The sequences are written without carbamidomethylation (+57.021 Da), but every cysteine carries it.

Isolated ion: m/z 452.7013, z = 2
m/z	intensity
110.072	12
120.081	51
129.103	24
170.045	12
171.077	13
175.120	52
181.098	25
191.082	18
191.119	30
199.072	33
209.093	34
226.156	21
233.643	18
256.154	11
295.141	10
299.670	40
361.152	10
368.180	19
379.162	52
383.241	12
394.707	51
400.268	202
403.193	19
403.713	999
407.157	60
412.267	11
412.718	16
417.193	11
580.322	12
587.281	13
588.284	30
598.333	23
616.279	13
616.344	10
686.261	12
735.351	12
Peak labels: y1 175.120 | y3 400.268 | b2 209.093 | y3-NH3 383.241 | y4-H2O^2 256.154 | y5-H3PO4 598.333 | y5-H3PO4^2 299.670 | b2-H2O 191.082 | b4-H3PO4 407.157 | a2 181.098 | p-H3PO4^2 403.713 | internal PK 226.156
Likeliest peptide: [Gln->pyro-Glu]-QPS[Phospho]EPKR (fairly confident)
Mods: cyclisation to pyroglutamate on the N-terminus and phosphorylation on S3 | Theoretical neutral mass: 903.3851 Da | Backbone bonds with an ion: 3 of 6 | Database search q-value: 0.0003 | Protein match: Ras-related protein Rab-22A (RAB22A, Q9UL26) | Position in protein: 185-191 | Residues the ladder does not order: Q1-P2, S3-E4, P5-K6

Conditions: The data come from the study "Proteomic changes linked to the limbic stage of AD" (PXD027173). The sample comes from Homo sapiens. Proteins were subjected to digestion with trypsin. Data were collected with HCD fragmentation on Q Exactive HF.